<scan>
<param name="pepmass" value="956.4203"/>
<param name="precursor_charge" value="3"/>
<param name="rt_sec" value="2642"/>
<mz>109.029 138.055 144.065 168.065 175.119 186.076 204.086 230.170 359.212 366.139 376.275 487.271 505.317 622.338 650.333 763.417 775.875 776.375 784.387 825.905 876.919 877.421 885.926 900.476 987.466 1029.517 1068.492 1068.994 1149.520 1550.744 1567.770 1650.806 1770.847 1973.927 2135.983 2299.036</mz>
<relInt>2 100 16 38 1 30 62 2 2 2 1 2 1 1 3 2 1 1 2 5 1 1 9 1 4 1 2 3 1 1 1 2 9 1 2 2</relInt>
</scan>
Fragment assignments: y1 +R = 175.119; b1 +(tmt)-E = 359.212; b2 +Q = 487.271; b3 +Y = 650.333; b4 +I = 763.417; b5 +H = 900.476; b6 +E = 1029.517; a3 = 622.338; oxonium HexNAc fragment = 138.055; oxonium HexNAc fragment = 144.065; oxonium HexNAc-2H2O = 168.065; oxonium HexNAc-H2O = 186.076; oxonium HexNAc = 204.086; oxonium HexHexNAc = 366.139; Y0 2+ = 784.387; Y1 2+ = 885.926; Y2 2+ = 987.466; Y3 2+ = 1068.492; Y4 2+ = 1149.520; Y0 = 1567.770; Y1 = 1770.847; Y2 = 1973.927; Y3 = 2135.983; tag ion = 230.170; Y3 2+ iso1 = 1068.994
Matches:
- (tmt)-EQYIHEN(HexNAc4Hex3)YSR isolated at M+1: probable
Modified residues: a TMT 6/10/11-plex tag on the N-terminus and an N-glycan of composition HexNAc4Hex3 on N7; Formula: C116[13C]4H185N22[15N]O57; Theoretical neutral mass: 2865.2389 Da; Bonds covered: 7 of 9; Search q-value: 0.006; From protein: Multifunctional procollagen lysine hydroxylase and glycosyltransferase LH3 (Plod3, Q9R0E1); Measured neutral mass: 2866.239 Da (M+1 peak)

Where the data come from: The origin of the sample is Mus musculus. Experimental condition: material: primary lung fibroblasts; tmt channels: control, hypoosmotic, hyperosmotic, low temperature, high temperature (duplicates) mixed in one run. Enzyme: trypsin. Fragment spectra were generated by HCD and measured on Q Exactive.